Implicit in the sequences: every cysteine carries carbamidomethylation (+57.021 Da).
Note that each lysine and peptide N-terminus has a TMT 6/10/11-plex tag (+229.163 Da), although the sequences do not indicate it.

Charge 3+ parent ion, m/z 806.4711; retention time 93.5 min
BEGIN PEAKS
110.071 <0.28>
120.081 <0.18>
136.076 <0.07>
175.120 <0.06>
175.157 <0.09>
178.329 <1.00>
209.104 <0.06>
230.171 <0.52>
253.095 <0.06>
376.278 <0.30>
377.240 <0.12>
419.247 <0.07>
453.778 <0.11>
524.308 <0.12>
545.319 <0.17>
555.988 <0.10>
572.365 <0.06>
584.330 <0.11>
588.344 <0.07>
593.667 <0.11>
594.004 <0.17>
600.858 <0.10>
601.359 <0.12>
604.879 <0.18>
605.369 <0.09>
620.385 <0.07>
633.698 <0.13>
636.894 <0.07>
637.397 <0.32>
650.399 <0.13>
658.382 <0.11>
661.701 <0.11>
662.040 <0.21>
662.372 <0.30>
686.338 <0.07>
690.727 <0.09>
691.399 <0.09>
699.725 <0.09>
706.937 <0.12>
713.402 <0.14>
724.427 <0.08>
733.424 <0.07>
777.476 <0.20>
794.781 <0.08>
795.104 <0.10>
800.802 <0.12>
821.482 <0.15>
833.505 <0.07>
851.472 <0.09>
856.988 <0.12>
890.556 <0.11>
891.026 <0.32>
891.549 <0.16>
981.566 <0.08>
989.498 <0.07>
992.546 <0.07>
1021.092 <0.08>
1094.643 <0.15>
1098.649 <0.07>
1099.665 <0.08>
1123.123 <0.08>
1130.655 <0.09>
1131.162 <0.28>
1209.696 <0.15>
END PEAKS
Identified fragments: 376.278 y1+; 851.472 y5+; 604.879 y6++; 1021.092 y14++; 377.240 b1+; 524.308 b2+; 637.397 b3+; 724.427 b4+; 981.566 b7+; 1094.643 b8+; 1209.696 b9+; 833.505 b11++; 891.026 b12++; 800.802 precursor-NH3+++; 572.365 int. DKV; 120.081 Imm-F; 230.171 cleaved tag
Call: FFLSSGLIDKVDNFK [near certain]
Molecular formula: C106[13C]12H184N21[15N]3O29; Matched intensity: 32%; Bond coverage: 11 of 14; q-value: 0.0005; Precursor neutral mass: 2416.391 Da; Residues the ladder does not order: S5-L7, N13-F14

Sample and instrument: The sample material stems from Homo sapiens. Conditions of this sample: material: cultured cells. Proteins were subjected to digestion with trypsin. MS instrument: Orbitrap Fusion Lumos | fragmentation: HCD.